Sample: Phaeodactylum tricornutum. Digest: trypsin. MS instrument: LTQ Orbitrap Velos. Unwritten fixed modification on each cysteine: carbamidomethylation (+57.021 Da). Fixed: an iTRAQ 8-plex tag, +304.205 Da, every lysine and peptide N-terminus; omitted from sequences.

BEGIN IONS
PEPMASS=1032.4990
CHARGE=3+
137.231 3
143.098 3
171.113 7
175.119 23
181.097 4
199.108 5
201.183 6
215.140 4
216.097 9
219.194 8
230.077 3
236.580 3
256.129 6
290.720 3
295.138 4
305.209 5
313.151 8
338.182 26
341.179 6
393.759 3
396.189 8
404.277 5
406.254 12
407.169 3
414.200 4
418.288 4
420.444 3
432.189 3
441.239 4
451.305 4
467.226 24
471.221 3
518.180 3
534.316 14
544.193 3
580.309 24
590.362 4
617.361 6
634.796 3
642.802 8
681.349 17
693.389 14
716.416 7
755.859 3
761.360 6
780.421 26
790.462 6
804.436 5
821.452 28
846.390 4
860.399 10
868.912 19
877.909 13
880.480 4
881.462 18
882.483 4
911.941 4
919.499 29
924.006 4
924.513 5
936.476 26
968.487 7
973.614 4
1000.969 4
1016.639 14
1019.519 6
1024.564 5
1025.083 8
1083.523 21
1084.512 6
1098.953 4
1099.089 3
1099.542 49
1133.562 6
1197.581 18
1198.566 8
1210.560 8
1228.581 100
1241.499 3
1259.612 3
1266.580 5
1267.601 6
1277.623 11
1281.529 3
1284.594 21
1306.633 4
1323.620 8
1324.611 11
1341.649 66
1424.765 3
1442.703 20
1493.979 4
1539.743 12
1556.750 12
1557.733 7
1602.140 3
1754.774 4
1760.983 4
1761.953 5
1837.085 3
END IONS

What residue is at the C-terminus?
R (arginine).

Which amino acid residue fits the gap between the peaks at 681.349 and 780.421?
The gap comes to 99.072. The residue that fits is valine (V), residue mass 99.068.

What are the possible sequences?
- TQM(+15.99)VTSDNSGPTNTIEYDQLLEYR (99%)

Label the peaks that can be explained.
171.113	PT-CO internal
175.119	y1
181.097	PT-H2O internal
199.108	PT internal
215.140	TI internal
216.097	TN internal
230.077	DN internal
256.129	GPT internal
295.138	PTN-H2O internal
305.209	tag ion
313.151	PTN internal
338.182	y2
406.254	b1
414.200	PTNT internal
467.226	y3
534.316	b2
580.309	y4
681.349	b3
693.389	y5
780.421	b4
804.436	y6-NH3
821.452	y6
868.912	y14-H2O++
881.462	b5
936.476	y7
968.487	b6
1083.523	b7
1099.542	y8
1197.581	b8
1210.560	y9-H2O
1228.581	y9
1266.580	b9-H2O
1277.623	b10-CH4SO
1284.594	b9
1323.620	b10-H2O
1324.611	b10-NH3
1341.649	b10
1442.703	y11
1539.743	b12
1556.750	y12

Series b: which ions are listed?
b1, b2, b3, b4, b5, b6, b7, b8, b9, b10 and b12.

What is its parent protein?
SEA domain-containing protein (PTTT1_LOCUS18493, A0A8J9SKB2), residues 270 to 293.

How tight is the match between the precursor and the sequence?
The expected m/z is 1032.4975, making the error +1.4 ppm.